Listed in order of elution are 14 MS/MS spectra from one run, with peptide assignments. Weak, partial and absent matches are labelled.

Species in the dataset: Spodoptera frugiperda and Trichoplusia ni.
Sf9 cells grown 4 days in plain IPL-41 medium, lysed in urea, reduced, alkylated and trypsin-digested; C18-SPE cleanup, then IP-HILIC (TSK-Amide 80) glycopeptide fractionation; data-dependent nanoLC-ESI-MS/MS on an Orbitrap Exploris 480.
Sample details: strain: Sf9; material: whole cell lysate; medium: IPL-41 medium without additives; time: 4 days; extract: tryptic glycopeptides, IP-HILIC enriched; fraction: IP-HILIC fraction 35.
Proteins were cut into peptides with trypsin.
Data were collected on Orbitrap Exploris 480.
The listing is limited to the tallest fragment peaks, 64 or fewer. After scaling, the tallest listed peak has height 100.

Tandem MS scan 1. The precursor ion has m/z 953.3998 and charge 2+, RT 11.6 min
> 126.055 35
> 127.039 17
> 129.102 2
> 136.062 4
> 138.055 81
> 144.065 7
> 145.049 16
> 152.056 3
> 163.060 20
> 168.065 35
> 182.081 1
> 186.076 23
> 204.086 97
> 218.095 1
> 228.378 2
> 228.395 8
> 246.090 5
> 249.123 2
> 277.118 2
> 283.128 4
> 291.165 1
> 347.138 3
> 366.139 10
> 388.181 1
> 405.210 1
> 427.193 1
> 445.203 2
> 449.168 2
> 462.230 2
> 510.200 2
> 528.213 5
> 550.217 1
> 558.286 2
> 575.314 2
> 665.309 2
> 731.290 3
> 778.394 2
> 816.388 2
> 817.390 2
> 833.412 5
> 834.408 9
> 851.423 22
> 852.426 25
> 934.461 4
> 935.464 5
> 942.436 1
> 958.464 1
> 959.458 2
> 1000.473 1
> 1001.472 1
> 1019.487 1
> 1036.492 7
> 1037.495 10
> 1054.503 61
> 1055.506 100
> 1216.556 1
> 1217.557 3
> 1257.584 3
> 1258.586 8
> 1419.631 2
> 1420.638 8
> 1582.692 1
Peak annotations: 291.165: y3; 405.210: y4; 462.230: y5; 575.314: y6; 277.118: b2; 129.102: y1-H2O; 388.181: y4-NH3; 445.203: y5-NH3; 558.286: y6-NH3; 249.123: a2; 138.055: oxonium HexNAc fragment; 144.065: oxonium HexNAc fragment; 168.065: oxonium HexNAc-2H2O; 186.076: oxonium HexNAc-H2O; 204.086: oxonium HexNAc; 366.139: oxonium HexHexNAc; 851.423: Y0; 1054.503: Y1; 1257.584: Y2; 1419.631: Y3
Leading candidate: EFLGN(HexNAc2Hex4)GSK
Estimated confidence: fairly high, 90%
Alternatives: none found
Share of listed intensity explained: 52%
Measured neutral mass: 1904.785 Da

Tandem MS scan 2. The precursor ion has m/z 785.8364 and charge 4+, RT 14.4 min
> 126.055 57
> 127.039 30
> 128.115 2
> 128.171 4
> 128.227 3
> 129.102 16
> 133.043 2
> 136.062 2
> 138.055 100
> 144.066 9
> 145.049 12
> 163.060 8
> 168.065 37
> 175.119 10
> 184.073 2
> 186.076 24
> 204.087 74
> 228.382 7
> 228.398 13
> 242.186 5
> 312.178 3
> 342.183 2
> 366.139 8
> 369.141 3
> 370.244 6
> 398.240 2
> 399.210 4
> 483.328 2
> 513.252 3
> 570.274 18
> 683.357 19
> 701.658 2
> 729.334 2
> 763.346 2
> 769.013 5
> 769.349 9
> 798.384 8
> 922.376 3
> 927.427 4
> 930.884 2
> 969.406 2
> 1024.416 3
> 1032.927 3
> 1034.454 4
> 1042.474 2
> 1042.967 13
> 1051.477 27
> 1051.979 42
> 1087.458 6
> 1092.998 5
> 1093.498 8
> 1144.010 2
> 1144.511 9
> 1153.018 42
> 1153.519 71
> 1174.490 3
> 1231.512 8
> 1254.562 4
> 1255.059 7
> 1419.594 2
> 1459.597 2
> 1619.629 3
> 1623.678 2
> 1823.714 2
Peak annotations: 175.119: y1; 312.178: y2; 399.210: y3; 513.252: y4; 570.274: y5; 683.357: y6; 342.183: y6^2+; 798.384: y7; 927.427: y8; 1087.458: y9; 1174.490: y10; 1231.512: y11; 1459.597: y13; 1619.629: y14; 930.884: y16^2+; 242.186: b2; 370.244: b3; 483.328: b4; 1419.594: b12; 922.376: y16-NH3^2+; 138.055: oxonium HexNAc fragment; 144.066: oxonium HexNAc fragment; 168.065: oxonium HexNAc-2H2O; 186.076: oxonium HexNAc-H2O; 204.087: oxonium HexNAc; 366.139: oxonium HexHexNAc; 769.013: Y1^3+; 1051.477: Y0^2+; 1153.018: Y1^2+; 1254.562: Y2^2+; 133.043: imm. C(cam); 769.349: Y1^3+ M+1; 1051.979: Y0^2+ M+1; 1153.519: Y1^2+ M+1; 1255.059: Y2^2+ M+1
Leading candidate: LKQLC(cam)NN(HexNAc2Hex3Fuc1)GSC(cam)EDIGNSHR
Estimated confidence: fairly high, 90%
Alternatives: none found
Share of listed intensity explained: 72%
Measured neutral mass: 3139.316 Da

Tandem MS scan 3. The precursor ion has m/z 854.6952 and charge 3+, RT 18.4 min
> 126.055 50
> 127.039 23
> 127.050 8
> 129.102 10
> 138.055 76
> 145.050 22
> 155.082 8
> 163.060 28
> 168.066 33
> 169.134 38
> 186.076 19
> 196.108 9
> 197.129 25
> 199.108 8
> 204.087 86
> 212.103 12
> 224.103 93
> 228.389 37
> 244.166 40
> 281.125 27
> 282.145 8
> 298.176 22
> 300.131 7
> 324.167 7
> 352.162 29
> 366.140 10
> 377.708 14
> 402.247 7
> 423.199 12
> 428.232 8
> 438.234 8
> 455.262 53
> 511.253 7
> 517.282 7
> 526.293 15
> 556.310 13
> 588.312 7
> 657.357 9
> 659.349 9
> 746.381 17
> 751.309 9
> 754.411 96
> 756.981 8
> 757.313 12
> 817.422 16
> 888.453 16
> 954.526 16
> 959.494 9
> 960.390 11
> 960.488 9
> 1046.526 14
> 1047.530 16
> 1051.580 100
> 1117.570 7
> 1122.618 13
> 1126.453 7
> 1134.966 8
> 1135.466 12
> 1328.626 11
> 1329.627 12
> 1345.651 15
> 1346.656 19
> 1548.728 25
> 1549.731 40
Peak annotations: 402.247: y3; 588.312: y5; 659.349: y6; 746.381: y7; 817.422: y8; 888.453: y9; 959.494: y10; 1046.526: y11; 1117.570: y12; 300.131: b3; 138.055: oxonium HexNAc fragment; 168.066: oxonium HexNAc-2H2O; 186.076: oxonium HexNAc-H2O; 204.087: oxonium HexNAc; 366.140: oxonium HexHexNAc; 1345.651: Y0; 1548.728: Y1; 960.488: y10 M+1; 1047.530: y11 M+1; 1346.656: Y0 M+1; 1549.731: Y1 M+1
Leading candidate: NN(HexNAc2Hex5)ASAAASAADNLR
Estimated confidence: fairly high, 90%
Alternatives: none found
Share of listed intensity explained: 32%
Measured neutral mass: 2561.064 Da

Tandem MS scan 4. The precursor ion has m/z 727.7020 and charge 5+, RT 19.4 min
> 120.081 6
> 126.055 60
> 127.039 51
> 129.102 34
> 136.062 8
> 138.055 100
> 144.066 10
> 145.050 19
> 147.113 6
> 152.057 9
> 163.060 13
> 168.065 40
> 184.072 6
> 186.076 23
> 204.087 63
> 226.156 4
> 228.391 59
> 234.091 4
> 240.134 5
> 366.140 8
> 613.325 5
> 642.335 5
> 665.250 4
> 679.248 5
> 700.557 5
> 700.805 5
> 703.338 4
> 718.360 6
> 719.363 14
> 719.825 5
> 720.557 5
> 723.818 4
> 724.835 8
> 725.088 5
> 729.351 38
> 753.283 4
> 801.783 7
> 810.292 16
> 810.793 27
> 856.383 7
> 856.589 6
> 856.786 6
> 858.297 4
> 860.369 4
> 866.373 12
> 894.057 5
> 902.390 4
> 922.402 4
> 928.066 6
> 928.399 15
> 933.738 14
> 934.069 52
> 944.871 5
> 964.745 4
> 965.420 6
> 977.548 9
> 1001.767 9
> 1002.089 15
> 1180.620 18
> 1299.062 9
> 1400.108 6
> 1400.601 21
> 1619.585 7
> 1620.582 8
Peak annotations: no ion series assigned
Leading candidate: unidentified
Measured neutral mass: 3633.474 Da

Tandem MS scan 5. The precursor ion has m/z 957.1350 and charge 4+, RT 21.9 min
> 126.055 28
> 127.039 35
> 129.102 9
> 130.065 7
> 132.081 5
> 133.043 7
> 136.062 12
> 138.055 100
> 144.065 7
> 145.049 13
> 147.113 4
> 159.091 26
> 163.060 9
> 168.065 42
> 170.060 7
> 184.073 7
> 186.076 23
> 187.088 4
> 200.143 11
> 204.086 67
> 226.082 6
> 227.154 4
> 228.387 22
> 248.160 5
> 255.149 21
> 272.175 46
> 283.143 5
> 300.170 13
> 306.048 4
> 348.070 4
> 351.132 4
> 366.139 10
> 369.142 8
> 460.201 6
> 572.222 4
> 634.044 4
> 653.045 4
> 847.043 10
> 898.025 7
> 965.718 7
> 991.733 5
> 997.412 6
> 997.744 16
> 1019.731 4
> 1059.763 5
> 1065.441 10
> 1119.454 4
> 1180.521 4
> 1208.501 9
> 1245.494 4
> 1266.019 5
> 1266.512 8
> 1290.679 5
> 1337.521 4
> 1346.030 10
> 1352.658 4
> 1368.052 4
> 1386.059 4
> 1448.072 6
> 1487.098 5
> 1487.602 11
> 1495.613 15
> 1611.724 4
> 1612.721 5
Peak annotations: no ion series assigned
Leading candidate: none found
Measured neutral mass: 3824.511 Da

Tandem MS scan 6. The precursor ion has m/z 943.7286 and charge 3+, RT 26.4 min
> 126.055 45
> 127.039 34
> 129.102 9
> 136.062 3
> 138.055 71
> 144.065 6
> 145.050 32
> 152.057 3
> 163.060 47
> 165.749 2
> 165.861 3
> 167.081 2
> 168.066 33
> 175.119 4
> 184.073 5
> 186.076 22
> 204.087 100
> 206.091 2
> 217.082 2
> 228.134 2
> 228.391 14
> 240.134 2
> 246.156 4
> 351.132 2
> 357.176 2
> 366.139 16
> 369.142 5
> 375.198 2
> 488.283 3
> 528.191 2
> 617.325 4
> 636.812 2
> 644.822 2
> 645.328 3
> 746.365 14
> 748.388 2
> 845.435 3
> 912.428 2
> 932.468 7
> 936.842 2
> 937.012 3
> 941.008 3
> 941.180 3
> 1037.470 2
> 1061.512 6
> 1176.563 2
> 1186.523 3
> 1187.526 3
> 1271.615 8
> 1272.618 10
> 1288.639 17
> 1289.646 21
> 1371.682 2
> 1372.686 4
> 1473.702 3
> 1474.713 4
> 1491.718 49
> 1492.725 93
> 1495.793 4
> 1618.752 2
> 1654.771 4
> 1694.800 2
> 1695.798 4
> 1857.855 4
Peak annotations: 175.119: y1; 246.156: y2; 375.198: y3; 488.283: y4; 617.325: y5; 746.365: y6; 845.435: y7; 932.468: y8; 1061.512: y9; 228.134: b2; 357.176: b3; 138.055: oxonium HexNAc fragment; 144.065: oxonium HexNAc fragment; 168.066: oxonium HexNAc-2H2O; 186.076: oxonium HexNAc-H2O; 204.087: oxonium HexNAc; 366.139: oxonium HexHexNAc; 528.191: oxonium Hex2HexNAc; 644.822: Y0^2+; 1288.639: Y0; 1491.718: Y1; 1694.800: Y2; 217.082: internal-ES; 645.328: Y0^2+ M+1; 1289.646: Y0 M+1
Leading candidate: IN(HexNAc2Hex7)ESVEELEAR
Estimated confidence: fairly high, 90%
Alternatives: none found
Share of listed intensity explained: 51%
Measured neutral mass: 2828.164 Da

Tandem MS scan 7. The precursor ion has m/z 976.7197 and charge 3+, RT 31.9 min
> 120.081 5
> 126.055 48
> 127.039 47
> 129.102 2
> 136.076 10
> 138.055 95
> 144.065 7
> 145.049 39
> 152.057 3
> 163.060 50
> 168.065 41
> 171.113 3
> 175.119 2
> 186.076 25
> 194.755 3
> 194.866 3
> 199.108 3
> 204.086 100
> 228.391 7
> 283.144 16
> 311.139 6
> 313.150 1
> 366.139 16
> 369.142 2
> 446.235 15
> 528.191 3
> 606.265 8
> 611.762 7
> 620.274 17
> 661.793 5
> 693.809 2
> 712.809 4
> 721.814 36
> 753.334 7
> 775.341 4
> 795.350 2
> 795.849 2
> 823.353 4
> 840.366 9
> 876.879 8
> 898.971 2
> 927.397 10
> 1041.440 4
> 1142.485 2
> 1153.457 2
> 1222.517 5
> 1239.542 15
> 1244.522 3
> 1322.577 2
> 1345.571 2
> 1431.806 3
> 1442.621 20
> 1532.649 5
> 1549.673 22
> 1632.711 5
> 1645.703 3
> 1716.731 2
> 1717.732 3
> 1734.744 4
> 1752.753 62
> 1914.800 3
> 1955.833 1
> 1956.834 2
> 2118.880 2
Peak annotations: 175.119: y1; 446.235: y4; 606.265: y5; 753.334: y6; 840.366: y7; 927.397: y8; 1041.440: y9; 1142.485: y10; 1239.542: y11; 620.274: y11^2+; 693.809: y12^2+; 311.139: b2; 1222.517: y11-NH3; 611.762: y11-NH3^2+; 283.144: a2; 138.055: oxonium HexNAc fragment; 144.065: oxonium HexNAc fragment; 168.065: oxonium HexNAc-2H2O; 186.076: oxonium HexNAc-H2O; 204.086: oxonium HexNAc; 366.139: oxonium HexHexNAc; 528.191: oxonium Hex2HexNAc; 775.341: Y0^2+; 876.879: Y1^2+; 1549.673: Y0; 1752.753: Y1; 1955.833: Y2; 171.113: internal-PT-CO; 199.108: internal-PT; 313.150: internal-PTN; 120.081: imm. F; 136.076: imm. Y; 1956.834: Y2 M+1
Leading candidate: YFPTN(HexNAc2Hex6)SSFC(cam)PSSR
Estimated confidence: fairly high, 90%
Alternatives: none found
Share of listed intensity explained: 63%
Measured neutral mass: 2927.137 Da

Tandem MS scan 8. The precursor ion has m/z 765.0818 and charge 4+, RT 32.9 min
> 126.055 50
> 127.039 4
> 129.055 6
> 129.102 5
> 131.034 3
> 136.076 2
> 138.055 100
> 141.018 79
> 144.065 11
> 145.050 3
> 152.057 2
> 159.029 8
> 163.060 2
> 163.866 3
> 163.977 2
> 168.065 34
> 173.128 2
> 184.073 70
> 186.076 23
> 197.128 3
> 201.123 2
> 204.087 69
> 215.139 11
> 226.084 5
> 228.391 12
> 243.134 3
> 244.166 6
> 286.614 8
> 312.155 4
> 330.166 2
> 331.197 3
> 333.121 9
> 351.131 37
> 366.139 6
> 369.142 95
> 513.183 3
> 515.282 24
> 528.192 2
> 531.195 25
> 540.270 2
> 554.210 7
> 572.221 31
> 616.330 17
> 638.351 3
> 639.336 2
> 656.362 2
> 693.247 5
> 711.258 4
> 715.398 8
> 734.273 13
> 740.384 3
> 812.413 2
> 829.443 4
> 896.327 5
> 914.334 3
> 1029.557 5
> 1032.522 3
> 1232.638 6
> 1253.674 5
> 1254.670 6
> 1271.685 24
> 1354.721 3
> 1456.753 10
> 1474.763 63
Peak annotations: 244.166: y2; 331.197: y3; 515.282: y5; 616.330: y6; 715.398: y7; 829.443: y8; 1029.557: y10; 243.134: b2; 330.166: b3; 656.362: b6; 129.102: y1-H2O; 812.413: y8-NH3; 312.155: b3-H2O; 540.270: b5-NH3; 638.351: b6-H2O; 639.336: b6-NH3; 740.384: b7-NH3; 215.139: a2; 138.055: oxonium HexNAc fragment; 144.065: oxonium HexNAc fragment; 168.065: oxonium HexNAc-2H2O; 186.076: oxonium HexNAc-H2O; 204.087: oxonium HexNAc; 366.139: oxonium HexHexNAc; 528.192: oxonium Hex2HexNAc; 1271.685: Y0; 1474.763: Y1; 173.128: internal-IS-CO; 201.123: internal-IS
Leading candidate: EISLN(HexNAc4Hex6)VTPSSPK picked at isotope +1
Estimated confidence: fairly high, 90%
Alternatives: none found
Share of listed intensity explained: 45%
Measured neutral mass: 3056.298 Da (M+1 peak)

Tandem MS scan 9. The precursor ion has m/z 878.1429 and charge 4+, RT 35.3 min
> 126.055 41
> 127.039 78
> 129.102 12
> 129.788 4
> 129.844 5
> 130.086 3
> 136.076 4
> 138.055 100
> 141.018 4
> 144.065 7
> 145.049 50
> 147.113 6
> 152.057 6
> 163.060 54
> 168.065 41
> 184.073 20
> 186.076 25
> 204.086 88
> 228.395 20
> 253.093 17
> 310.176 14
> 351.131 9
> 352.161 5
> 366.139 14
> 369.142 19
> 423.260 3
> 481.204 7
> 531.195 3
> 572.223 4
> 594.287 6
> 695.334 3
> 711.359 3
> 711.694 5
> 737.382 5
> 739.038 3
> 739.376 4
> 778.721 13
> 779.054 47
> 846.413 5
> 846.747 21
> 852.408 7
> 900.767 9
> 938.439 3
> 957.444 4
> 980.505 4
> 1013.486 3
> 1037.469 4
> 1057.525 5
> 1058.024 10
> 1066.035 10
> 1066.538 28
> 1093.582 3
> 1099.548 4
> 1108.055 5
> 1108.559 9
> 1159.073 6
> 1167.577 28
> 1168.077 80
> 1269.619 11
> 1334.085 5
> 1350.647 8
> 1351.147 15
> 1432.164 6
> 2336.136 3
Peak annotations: 147.113: y1; 310.176: y2; 423.260: y3; 737.382: y6; 852.408: y7; 980.505: y8; 1093.582: y9; 253.093: b2; 352.161: b3; 481.204: b4; 594.287: b5; 695.334: b6; 129.102: y1-H2O; 130.086: y1-NH3; 138.055: oxonium HexNAc fragment; 144.065: oxonium HexNAc fragment; 168.065: oxonium HexNAc-2H2O; 186.076: oxonium HexNAc-H2O; 204.086: oxonium HexNAc; 366.139: oxonium HexHexNAc; 778.721: Y1^3+; 1066.035: Y0^2+; 1167.577: Y1^2+; 136.076: imm. Y
Leading candidate: HDVELTN(HexNAc2Hex6)QTLKDANEIYK
Estimated confidence: fairly high, 90%
Alternatives: none found
Share of listed intensity explained: 41%
Measured neutral mass: 3508.542 Da

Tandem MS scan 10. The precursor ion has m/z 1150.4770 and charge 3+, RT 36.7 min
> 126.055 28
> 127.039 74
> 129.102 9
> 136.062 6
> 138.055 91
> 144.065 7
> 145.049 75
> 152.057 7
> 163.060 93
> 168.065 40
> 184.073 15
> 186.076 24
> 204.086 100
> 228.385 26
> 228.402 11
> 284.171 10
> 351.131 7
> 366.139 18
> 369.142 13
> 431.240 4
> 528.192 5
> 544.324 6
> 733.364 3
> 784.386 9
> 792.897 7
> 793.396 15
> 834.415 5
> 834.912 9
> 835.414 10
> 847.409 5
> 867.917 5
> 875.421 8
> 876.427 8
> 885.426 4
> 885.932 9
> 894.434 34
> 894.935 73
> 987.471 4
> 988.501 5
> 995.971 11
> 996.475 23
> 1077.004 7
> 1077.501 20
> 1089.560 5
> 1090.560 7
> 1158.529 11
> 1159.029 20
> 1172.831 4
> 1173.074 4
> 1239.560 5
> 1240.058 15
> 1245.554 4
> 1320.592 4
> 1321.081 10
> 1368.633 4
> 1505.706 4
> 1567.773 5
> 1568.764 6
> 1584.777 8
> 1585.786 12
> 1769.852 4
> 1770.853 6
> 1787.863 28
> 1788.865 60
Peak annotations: 284.171: y2; 431.240: y3; 544.324: y4; 875.421: y7; 988.501: y8; 1089.560: y9; 129.102: y1-H2O; 138.055: oxonium HexNAc fragment; 144.065: oxonium HexNAc fragment; 168.065: oxonium HexNAc-2H2O; 186.076: oxonium HexNAc-H2O; 204.086: oxonium HexNAc; 366.139: oxonium HexHexNAc; 528.192: oxonium Hex2HexNAc; 792.897: Y0^2+; 894.434: Y1^2+; 995.971: Y2^2+; 1077.004: Y3^2+; 1584.777: Y0; 1787.863: Y1; 876.427: y7 M+1; 894.935: Y1^2+ M+1; 996.475: Y2^2+ M+1; 1585.786: Y0 M+1
Leading candidate: MLN(HexNAc2Hex9)HTISEDLFHK
Estimated confidence: fairly high, 90%
Alternatives: none found
Share of listed intensity explained: 46%
Measured neutral mass: 3448.409 Da

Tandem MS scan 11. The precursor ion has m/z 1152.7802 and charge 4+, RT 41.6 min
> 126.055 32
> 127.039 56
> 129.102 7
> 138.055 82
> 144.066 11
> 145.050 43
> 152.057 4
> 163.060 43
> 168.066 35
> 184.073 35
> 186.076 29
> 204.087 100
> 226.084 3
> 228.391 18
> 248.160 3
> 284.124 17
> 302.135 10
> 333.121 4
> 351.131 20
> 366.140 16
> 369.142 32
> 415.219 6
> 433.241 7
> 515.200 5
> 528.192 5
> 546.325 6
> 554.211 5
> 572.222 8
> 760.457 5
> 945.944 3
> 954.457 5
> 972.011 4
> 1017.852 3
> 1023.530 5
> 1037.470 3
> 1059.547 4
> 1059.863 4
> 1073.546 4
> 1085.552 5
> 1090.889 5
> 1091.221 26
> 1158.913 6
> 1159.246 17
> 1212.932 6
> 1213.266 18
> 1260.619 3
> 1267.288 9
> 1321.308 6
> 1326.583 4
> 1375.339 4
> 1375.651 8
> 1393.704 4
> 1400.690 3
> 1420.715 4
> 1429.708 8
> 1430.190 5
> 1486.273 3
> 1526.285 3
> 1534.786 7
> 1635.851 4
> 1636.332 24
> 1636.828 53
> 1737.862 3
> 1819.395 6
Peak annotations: no ion series assigned
Leading candidate: unknown
Measured neutral mass: 4607.092 Da

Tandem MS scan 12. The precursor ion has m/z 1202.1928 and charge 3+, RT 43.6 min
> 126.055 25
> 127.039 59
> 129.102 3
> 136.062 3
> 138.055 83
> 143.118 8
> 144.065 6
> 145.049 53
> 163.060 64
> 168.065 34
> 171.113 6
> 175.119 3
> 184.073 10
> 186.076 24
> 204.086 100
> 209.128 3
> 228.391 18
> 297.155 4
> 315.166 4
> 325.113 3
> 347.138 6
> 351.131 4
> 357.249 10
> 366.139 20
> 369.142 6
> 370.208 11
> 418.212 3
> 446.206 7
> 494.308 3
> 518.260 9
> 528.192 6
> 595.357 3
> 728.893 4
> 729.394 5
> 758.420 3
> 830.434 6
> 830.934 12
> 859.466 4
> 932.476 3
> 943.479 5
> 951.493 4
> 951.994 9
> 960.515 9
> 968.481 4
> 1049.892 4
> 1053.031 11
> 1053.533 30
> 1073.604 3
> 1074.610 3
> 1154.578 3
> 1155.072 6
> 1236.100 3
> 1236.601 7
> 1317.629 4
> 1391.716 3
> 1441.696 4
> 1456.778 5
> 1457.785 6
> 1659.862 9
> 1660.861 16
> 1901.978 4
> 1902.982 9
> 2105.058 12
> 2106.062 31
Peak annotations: 357.249: y3; 494.308: y4; 595.357: y5; 758.420: y6; 859.466: y7; 960.515: y8; 1073.604: y9; 1456.778: y13; 728.893: y13^2+; 171.113: b2; 315.166: b4; 446.206: b5; 129.102: y1-H2O; 943.479: y8-NH3; 297.155: b4-H2O; 143.118: a2; 418.212: a5; 138.055: oxonium HexNAc fragment; 144.065: oxonium HexNAc fragment; 168.065: oxonium HexNAc-2H2O; 186.076: oxonium HexNAc-H2O; 204.086: oxonium HexNAc; 366.139: oxonium HexHexNAc; 528.192: oxonium Hex2HexNAc; 951.493: Y0^2+; 1053.031: Y1^2+; 1154.578: Y2^2+; 1901.978: Y0; 2105.058: Y1; 729.394: y13^2+ M+1; 951.994: Y0^2+ M+1; 1074.610: y9 M+1; 1155.072: Y2^2+ M+1; 1457.785: y13 M+1
Leading candidate: AVSGMPTAN(HexNAc2Hex8)ITTYTHPLK
Estimated confidence: fairly high, 90%
Alternatives: none found
Share of listed intensity explained: 50%
Measured neutral mass: 3603.557 Da

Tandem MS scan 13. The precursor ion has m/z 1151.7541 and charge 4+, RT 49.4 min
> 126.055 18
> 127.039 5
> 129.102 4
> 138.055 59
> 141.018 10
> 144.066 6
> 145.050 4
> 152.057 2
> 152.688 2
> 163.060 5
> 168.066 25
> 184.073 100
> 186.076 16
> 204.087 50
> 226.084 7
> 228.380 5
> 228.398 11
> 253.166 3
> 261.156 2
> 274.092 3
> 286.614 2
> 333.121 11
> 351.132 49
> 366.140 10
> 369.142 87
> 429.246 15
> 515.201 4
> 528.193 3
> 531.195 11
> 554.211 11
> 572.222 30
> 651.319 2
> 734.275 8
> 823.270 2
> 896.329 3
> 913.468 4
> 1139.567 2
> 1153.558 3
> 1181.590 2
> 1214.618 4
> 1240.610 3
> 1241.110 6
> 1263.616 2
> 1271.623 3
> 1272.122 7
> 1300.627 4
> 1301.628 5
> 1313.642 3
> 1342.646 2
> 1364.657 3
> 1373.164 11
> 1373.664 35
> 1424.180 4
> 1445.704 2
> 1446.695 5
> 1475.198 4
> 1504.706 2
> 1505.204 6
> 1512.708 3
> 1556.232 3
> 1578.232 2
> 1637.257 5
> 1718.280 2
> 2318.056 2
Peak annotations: 261.156: y2; 429.246: y4; 913.468: b7; 1300.627: b10; 1512.708: b12; 129.102: y1-H2O; 253.166: b2-NH3; 138.055: oxonium HexNAc fragment; 144.066: oxonium HexNAc fragment; 168.066: oxonium HexNAc-2H2O; 186.076: oxonium HexNAc-H2O; 204.087: oxonium HexNAc; 366.140: oxonium HexHexNAc; 528.193: oxonium Hex2HexNAc; 1271.623: Y0^2+; 1373.164: Y1^2+; 1272.122: Y0^2+ M+1; 1301.628: b10 M+1; 1373.664: Y1^2+ M+1
Leading candidate: LRPHFFDVC(cam)QPDINC(cam)TLPANK, glycosylated (about 2061 Da of glycan, composition uncertain), taking the precursor as the M+1 isotope peak
Estimated confidence: fairly high, 90%
Alternatives: none found
Measured neutral mass: 4602.987 Da

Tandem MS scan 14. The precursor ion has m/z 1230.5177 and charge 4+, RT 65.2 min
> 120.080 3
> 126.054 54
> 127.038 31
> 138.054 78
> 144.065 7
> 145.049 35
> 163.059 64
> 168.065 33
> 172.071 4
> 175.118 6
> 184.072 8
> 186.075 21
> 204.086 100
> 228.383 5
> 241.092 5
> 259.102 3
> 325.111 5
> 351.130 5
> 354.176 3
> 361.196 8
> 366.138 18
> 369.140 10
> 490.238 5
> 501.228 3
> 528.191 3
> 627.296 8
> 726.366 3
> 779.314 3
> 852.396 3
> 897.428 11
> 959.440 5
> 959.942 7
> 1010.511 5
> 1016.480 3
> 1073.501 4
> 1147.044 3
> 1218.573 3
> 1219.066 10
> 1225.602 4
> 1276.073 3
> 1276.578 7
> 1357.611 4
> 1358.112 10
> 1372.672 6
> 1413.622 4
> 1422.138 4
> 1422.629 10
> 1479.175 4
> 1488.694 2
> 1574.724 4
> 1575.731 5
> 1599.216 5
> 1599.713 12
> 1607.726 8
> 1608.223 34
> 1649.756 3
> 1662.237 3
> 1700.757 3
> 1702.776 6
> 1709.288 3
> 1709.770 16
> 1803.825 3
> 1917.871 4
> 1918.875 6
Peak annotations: no ion series assigned
Leading candidate: unknown
Measured neutral mass: 4918.042 Da